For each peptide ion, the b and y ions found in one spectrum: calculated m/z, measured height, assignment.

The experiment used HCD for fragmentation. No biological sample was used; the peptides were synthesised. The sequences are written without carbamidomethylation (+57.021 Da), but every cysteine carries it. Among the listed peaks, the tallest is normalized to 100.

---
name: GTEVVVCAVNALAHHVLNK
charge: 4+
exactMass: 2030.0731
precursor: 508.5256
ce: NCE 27
msms:
- moz: 1116.627
  intensity: 4
  label: "y10"
- moz: 931.547
  intensity: 4
  label: "y8"
- moz: 822.954
  intensity: 21
  label: "y15++"
- moz: 818.463
  intensity: 8
  label: "y7"
- moz: 816.392
  intensity: 8
  label: "b8"
- moz: 773.420
  intensity: 55
  label: "y14++"
- moz: 747.426
  intensity: 9
  label: "y6"
- moz: 745.355
  intensity: 2
  label: "b7"
- moz: 723.885
  intensity: 100
  label: "y13++"
- moz: 643.870
  intensity: 63
  label: "y12++"
- moz: 610.367
  intensity: 5
  label: "y5"
- moz: 608.352
  intensity: 49
  label: "y11++"
- moz: 585.324
  intensity: 7
  label: "b6"
- moz: 581.994
  intensity: 4
  label: "y16+++"
- moz: 558.817
  intensity: 91
  label: "y10++"
- moz: 548.972
  intensity: 16
  label: "y15+++"
- moz: 515.949
  intensity: 28
  label: "y14+++"
- moz: 501.796
  intensity: 19
  label: "y9++"
- moz: 486.256
  intensity: 15
  label: "b5"
- moz: 482.926
  intensity: 19
  label: "y13+++"
- moz: 473.308
  intensity: 3
  label: "y4"
- moz: 466.277
  intensity: 13
  label: "y8++"
- moz: 409.735
  intensity: 3
  label: "y7++"
- moz: 405.903
  intensity: 6
  label: "y11+++"
- moz: 387.187
  intensity: 13
  label: "b4"
- moz: 374.240
  intensity: 5
  label: "y3"
- moz: 372.881
  intensity: 4
  label: "y10+++"
- moz: 288.119
  intensity: 15
  label: "b3"
- moz: 261.156
  intensity: 8
  label: "y2"
- moz: 159.076
  intensity: 24
  label: "b2"
- moz: 147.113
  intensity: 4
  label: "y1"
- moz: 131.081
  intensity: 22
  label: "y2++"

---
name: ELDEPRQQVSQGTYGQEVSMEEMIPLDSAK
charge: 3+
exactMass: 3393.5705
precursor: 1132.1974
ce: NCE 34
msms:
- moz: 1945.889
  intensity: 3
  label: "b17"
- moz: 1468.703
  intensity: 5
  label: "b13"
- moz: 1367.655
  intensity: 4
  label: "b12"
- moz: 1350.628
  intensity: 11
  label: "y12"
- moz: 1310.634
  intensity: 8
  label: "b11"
- moz: 1263.596
  intensity: 4
  label: "y11"
- moz: 1182.575
  intensity: 7
  label: "b10"
- moz: 1132.555
  intensity: 46
  label: "y10"
- moz: 1095.543
  intensity: 17
  label: "b9"
- moz: 1003.513
  intensity: 5
  label: "y9"
- moz: 996.474
  intensity: 7
  label: "b8"
- moz: 874.470
  intensity: 9
  label: "y8"
- moz: 868.416
  intensity: 3
  label: "b7"
- moz: 743.430
  intensity: 9
  label: "y7"
- moz: 740.357
  intensity: 4
  label: "b6"
- moz: 675.818
  intensity: 3
  label: "y12++"
- moz: 630.346
  intensity: 100
  label: "y6"
- moz: 420.209
  intensity: 13
  label: "y4"
- moz: 305.182
  intensity: 9
  label: "y3"

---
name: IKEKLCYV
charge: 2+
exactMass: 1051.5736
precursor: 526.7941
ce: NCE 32
msms:
- moz: 939.497
  intensity: 57
  label: "y7"
- moz: 935.502
  intensity: 12
  label: "b7"
- moz: 811.402
  intensity: 100
  label: "y6"
- moz: 772.439
  intensity: 19
  label: "b6"
- moz: 682.359
  intensity: 22
  label: "y5"
- moz: 612.408
  intensity: 7
  label: "b5"
- moz: 554.264
  intensity: 5
  label: "y4"
- moz: 499.324
  intensity: 11
  label: "b4"
- moz: 470.252
  intensity: 67
  label: "y7++"
- moz: 468.255
  intensity: 14
  label: "b7++"
- moz: 441.180
  intensity: 21
  label: "y3"
- moz: 386.723
  intensity: 5
  label: "b6++"
- moz: 371.229
  intensity: 24
  label: "b3"
- moz: 281.150
  intensity: 33
  label: "y2"
- moz: 242.186
  intensity: 17
  label: "b2"
- moz: 118.086
  intensity: 24
  label: "y1"

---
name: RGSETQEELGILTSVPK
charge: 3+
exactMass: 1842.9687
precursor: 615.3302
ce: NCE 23
msms:
- moz: 1313.670
  intensity: 1
  label: "b12"
- moz: 1200.585
  intensity: 10
  label: "b11"
- moz: 1185.672
  intensity: 5
  label: "y11"
- moz: 1087.501
  intensity: 40
  label: "b10"
- moz: 1056.630
  intensity: 8
  label: "y10"
- moz: 1030.480
  intensity: 9
  label: "b9"
- moz: 927.587
  intensity: 21
  label: "y9"
- moz: 917.396
  intensity: 66
  label: "b8"
- moz: 814.503
  intensity: 100
  label: "y8"
- moz: 788.353
  intensity: 21
  label: "b7"
- moz: 757.482
  intensity: 19
  label: "y7"
- moz: 707.862
  intensity: 11
  label: "b13++"
- moz: 659.311
  intensity: 24
  label: "b6"
- moz: 657.338
  intensity: 19
  label: "b12++"
- moz: 644.398
  intensity: 56
  label: "y6"
- moz: 600.796
  intensity: 26
  label: "b11++"
- moz: 593.340
  intensity: 2
  label: "y11++"
- moz: 544.254
  intensity: 36
  label: "b10++"
- moz: 531.314
  intensity: 36
  label: "y5"
- moz: 515.744
  intensity: 17
  label: "b9++"
- moz: 464.297
  intensity: 7
  label: "y9++"
- moz: 459.202
  intensity: 43
  label: "b8++"
- moz: 430.266
  intensity: 11
  label: "y4"
- moz: 430.204
  intensity: 5
  label: "b4"
- moz: 407.755
  intensity: 2
  label: "y8++"
- moz: 394.680
  intensity: 17
  label: "b7++"
- moz: 379.245
  intensity: 4
  label: "y7++"
- moz: 343.234
  intensity: 9
  label: "y3"
- moz: 330.159
  intensity: 4
  label: "b6++"
- moz: 322.703
  intensity: 3
  label: "y6++"
- moz: 244.166
  intensity: 39
  label: "y2"
- moz: 147.113
  intensity: 3
  label: "y1"

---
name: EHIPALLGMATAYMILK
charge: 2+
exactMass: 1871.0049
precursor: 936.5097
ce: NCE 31
msms:
- moz: 1605.911
  intensity: 2
  label: "y15"
- moz: 1492.827
  intensity: 55
  label: "y14"
- moz: 1395.774
  intensity: 2
  label: "y13"
- moz: 1211.653
  intensity: 10
  label: "y11"
- moz: 1205.635
  intensity: 2
  label: "b12"
- moz: 1134.598
  intensity: 2
  label: "b11"
- moz: 1098.569
  intensity: 20
  label: "y10"
- moz: 1041.547
  intensity: 4
  label: "y9"
- moz: 910.507
  intensity: 5
  label: "y8"
- moz: 803.459
  intensity: 6
  label: "y15++"
- moz: 774.451
  intensity: 2
  label: "b7"
- moz: 746.917
  intensity: 2
  label: "y14++"
- moz: 738.422
  intensity: 2
  label: "y6"
- moz: 684.853
  intensity: 2
  label: "b13++"
- moz: 667.385
  intensity: 2
  label: "y5"
- moz: 661.367
  intensity: 5
  label: "b6"
- moz: 548.283
  intensity: 4
  label: "b5"
- moz: 504.321
  intensity: 2
  label: "y4"
- moz: 380.193
  intensity: 100
  label: "b3"
- moz: 267.109
  intensity: 91
  label: "b2"
- moz: 260.197
  intensity: 6
  label: "y2"
- moz: 147.113
  intensity: 4
  label: "y1"

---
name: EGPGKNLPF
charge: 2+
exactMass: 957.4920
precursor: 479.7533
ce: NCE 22
msms:
- moz: 772.435
  intensity: 3
  label: "y7"
- moz: 696.367
  intensity: 22
  label: "b7"
- moz: 675.382
  intensity: 3
  label: "y6"
- moz: 618.361
  intensity: 2
  label: "y5"
- moz: 415.232
  intensity: 7
  label: "y8++"
- moz: 397.214
  intensity: 8
  label: "b8++"
- moz: 386.721
  intensity: 54
  label: "y7++"
- moz: 376.223
  intensity: 2
  label: "y3"
- moz: 348.687
  intensity: 1
  label: "b7++"
- moz: 263.139
  intensity: 100
  label: "y2"
- moz: 187.071
  intensity: 2
  label: "b2"

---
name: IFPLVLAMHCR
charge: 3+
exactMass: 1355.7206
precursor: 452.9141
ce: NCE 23
msms:
- moz: 886.439
  intensity: 5
  label: "y7"
- moz: 787.370
  intensity: 5
  label: "y6"
- moz: 674.286
  intensity: 5
  label: "y5"
- moz: 622.326
  intensity: 7
  label: "y10++"
- moz: 603.249
  intensity: 3
  label: "y4"
- moz: 548.791
  intensity: 100
  label: "y9++"
- moz: 500.265
  intensity: 5
  label: "y8++"
- moz: 472.209
  intensity: 2
  label: "y3"
- moz: 443.723
  intensity: 6
  label: "y7++"
- moz: 394.189
  intensity: 1
  label: "y6++"
- moz: 335.150
  intensity: 1
  label: "y2"
- moz: 261.160
  intensity: 13
  label: "b2"

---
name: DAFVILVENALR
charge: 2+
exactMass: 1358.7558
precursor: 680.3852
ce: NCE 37
msms:
- moz: 1173.699
  intensity: 1
  label: "y10"
- moz: 1026.631
  intensity: 16
  label: "y9"
- moz: 927.562
  intensity: 57
  label: "y8"
- moz: 814.478
  intensity: 57
  label: "y7"
- moz: 701.394
  intensity: 40
  label: "y6"
- moz: 659.376
  intensity: 1
  label: "b6"
- moz: 602.326
  intensity: 23
  label: "y5"
- moz: 546.292
  intensity: 6
  label: "b5"
- moz: 473.283
  intensity: 22
  label: "y4"
- moz: 433.208
  intensity: 30
  label: "b4"
- moz: 359.240
  intensity: 4
  label: "y3"
- moz: 334.140
  intensity: 100
  label: "b3"
- moz: 288.203
  intensity: 6
  label: "y2"
- moz: 187.071
  intensity: 28
  label: "b2"
- moz: 175.119
  intensity: 22
  label: "y1"